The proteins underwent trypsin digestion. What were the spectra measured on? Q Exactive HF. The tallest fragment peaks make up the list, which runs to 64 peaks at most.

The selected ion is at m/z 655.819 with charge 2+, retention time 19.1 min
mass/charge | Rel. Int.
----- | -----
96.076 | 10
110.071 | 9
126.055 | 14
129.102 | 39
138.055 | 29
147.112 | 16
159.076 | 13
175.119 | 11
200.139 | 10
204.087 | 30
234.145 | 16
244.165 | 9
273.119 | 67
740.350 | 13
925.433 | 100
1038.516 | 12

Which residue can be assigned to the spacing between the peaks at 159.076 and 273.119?
Here the gap is 114.043, a match for asparagine (N) with its residue mass of 114.043.

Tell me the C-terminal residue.
Lysine, i.e. K.

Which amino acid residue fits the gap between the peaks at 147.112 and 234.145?
A gap of 87.033 fits serine (S), residue mass 87.032.

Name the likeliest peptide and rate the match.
{"TGNIGQSNYAASK": "99%"}

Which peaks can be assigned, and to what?
129.102 -> y1-H2O, 147.112 -> y1, 159.076 -> b2, 234.145 -> y2, 273.119 -> b3, 740.350 -> y7, 925.433 -> y9, 1038.516 -> y10

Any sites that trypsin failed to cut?
Zero missed sites.

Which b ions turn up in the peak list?
b2 and b3.